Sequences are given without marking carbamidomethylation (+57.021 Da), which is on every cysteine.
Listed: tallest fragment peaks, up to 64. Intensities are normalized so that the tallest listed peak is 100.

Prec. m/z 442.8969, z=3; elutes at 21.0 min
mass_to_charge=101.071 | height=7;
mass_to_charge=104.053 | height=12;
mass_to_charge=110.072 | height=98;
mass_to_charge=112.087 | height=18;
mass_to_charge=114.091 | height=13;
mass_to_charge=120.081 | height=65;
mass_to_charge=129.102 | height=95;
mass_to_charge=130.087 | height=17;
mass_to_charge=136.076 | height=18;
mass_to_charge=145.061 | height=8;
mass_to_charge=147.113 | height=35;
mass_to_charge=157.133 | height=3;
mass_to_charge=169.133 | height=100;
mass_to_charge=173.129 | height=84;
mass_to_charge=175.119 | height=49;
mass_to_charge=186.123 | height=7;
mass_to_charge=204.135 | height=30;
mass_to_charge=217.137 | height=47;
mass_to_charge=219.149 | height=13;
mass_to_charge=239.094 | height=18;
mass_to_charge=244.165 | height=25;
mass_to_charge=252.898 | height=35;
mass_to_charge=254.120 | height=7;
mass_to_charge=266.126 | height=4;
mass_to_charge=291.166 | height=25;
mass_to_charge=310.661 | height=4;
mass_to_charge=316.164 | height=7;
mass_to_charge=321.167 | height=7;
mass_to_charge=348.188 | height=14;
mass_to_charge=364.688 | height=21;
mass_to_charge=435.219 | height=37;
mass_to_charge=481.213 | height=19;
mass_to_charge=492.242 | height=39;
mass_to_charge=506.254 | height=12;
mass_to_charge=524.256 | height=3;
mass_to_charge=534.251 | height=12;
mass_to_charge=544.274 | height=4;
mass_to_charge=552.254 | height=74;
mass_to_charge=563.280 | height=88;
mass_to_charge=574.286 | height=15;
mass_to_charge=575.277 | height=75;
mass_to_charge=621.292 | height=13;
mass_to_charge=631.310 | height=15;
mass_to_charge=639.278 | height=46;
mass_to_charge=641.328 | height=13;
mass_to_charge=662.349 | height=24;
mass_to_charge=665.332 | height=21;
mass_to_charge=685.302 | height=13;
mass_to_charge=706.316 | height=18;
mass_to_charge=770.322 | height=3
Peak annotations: 101.071: a2, 110.072: imm H, 129.102: y1-H2O, 130.087: y1-NH3, 147.113: y1, 186.123: y2-H2O, 204.135: y2, 266.126: b3, 291.166: y3, 348.188: y4, 435.219: y5, 481.213: b5, 506.254: y6, 524.256: a6, 534.251: b6-H2O, 552.254: b6, 563.280: y7, 662.349: y8, 665.332: b7
Ranking:
- AGHSQALVGASGSGK (very high, 99%)
Mods: none
Calculated mass: 1325.6688 Da
Precursor error: +0.1 ppm
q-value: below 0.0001

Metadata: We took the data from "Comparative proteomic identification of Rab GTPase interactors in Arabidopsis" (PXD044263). The sample was prepared from Arabidopsis thaliana. Sample conditions: strain: Col-0; material: roots; treatment: naphthyl acetic acid; dose: 5 µM; time: 3 days after treatment (17 days growth); medium: 0.3x Murashige and Skoog, 1% sucrose, liquid; extract: anti-GFP co-immunoprecipitation of crosslinked microsomes. Protein cleavage by trypsin. Note that the instrument was Q Exactive.